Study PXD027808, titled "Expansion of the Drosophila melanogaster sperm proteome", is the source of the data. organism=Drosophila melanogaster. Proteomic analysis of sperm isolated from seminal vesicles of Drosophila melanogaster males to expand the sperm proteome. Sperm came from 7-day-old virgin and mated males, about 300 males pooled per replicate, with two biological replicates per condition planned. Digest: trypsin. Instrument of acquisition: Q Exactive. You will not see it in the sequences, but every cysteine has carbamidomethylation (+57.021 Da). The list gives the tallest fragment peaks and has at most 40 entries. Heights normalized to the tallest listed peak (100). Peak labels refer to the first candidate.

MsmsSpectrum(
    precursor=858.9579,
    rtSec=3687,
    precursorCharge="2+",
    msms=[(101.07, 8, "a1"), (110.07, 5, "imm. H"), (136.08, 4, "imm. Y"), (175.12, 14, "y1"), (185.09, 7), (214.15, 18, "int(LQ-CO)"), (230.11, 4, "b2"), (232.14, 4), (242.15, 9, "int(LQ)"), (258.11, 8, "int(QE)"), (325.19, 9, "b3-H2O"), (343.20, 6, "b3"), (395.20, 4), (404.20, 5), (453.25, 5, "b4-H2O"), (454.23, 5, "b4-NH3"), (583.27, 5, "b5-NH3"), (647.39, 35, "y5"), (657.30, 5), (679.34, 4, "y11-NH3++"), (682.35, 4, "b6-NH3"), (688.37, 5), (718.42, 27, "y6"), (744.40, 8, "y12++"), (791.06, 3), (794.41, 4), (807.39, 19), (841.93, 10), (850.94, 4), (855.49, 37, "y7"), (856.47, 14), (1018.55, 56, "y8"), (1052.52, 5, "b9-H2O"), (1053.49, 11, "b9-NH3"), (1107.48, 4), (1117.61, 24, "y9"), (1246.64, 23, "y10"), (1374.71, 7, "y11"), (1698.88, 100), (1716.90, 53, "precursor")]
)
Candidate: QTLQEVYHAPYLVR
Certainty: confident
Modified residues: none
Calculated mass: 1715.8995 Da
Matched intensity: 68%
Cleavages seen: 9 of 13
Observed mass: 1715.901 Da
Residues the ladder does not order: Q1-T2, P10-V13